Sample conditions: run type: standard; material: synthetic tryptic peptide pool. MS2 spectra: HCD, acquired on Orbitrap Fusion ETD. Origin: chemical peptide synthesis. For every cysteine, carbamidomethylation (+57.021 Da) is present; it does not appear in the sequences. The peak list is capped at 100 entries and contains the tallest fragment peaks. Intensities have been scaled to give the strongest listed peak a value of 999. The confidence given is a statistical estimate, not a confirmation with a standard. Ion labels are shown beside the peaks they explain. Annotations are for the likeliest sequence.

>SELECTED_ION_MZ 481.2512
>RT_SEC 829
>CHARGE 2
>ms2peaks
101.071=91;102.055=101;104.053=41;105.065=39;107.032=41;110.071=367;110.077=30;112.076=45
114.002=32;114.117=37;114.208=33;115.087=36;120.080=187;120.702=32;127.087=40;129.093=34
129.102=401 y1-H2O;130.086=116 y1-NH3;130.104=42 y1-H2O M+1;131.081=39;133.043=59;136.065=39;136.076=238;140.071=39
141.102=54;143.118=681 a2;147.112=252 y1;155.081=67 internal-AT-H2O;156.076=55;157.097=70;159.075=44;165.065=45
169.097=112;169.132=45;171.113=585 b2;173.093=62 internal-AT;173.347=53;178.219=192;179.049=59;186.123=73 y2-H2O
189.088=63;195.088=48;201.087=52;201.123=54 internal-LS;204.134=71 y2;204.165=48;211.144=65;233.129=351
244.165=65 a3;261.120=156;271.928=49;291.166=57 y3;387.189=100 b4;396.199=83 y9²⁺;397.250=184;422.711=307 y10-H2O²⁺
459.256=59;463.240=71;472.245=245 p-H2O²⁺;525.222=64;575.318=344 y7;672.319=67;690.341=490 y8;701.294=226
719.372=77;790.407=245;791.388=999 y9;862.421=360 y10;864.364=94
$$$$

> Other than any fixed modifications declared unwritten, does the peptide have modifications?
No reportable modification.

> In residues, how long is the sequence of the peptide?
A total of 11 residues.

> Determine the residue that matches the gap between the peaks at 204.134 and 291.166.
Measured gap 87.032 versus residue mass 87.032: a match to serine (S).

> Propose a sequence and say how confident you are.
VATDGGGLSGK - 99%

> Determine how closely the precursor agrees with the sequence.
The error is +0.2 ppm relative to the theoretical m/z of 481.2511.